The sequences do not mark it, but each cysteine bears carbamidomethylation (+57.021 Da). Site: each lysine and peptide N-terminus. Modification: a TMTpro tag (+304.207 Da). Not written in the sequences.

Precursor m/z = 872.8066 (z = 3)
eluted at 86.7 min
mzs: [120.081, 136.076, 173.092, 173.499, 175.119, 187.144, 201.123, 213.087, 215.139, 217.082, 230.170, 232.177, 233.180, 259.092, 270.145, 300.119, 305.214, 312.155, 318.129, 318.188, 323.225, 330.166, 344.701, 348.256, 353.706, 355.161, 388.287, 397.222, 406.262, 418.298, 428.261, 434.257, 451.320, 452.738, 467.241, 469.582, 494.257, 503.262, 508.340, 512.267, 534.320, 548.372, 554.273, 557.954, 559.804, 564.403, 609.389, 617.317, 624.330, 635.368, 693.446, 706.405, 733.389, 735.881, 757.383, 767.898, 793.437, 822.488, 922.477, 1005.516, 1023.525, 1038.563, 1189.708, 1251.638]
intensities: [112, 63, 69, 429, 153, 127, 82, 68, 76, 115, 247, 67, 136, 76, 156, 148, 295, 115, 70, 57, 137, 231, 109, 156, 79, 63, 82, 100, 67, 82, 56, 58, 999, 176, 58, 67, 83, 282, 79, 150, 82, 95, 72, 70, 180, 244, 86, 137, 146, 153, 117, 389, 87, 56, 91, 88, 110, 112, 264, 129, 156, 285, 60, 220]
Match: TQTASETLDITISEEEIK
P(correct): 99%
Cleavages seen: 13 of 17
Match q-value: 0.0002
From protein: Protein piccolo (Pclo, Q9JKS6)
Organism: Rattus norvegicus
Precursor neutral mass: 2615.398 Da
Residues the ladder does not order: L8-D9, I10-I12, S13-E14
Fragment ions: 300.119: int SET-H2O | 305.214: cleaved tag | 312.155: int TLD-H2O | 318.129: int SET | 330.166: int TLD | 406.262: b1 | 451.320: y1 | 534.320: b2 | 564.403: y2 | 635.368: b3 | 693.446: y3 | 706.405: b4 | 793.437: b5 | 822.488: y4 | 922.477: b6 | 1005.516: b7-H2O | 1023.525: b7 | 1038.563: y6 | 1251.638: b9

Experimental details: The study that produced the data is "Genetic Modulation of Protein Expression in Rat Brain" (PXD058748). The sample comes from Rattus norvegicus. Sample conditions: material: whole brain. The digestion used trypsin. Acquisition: HCD on Orbitrap Fusion.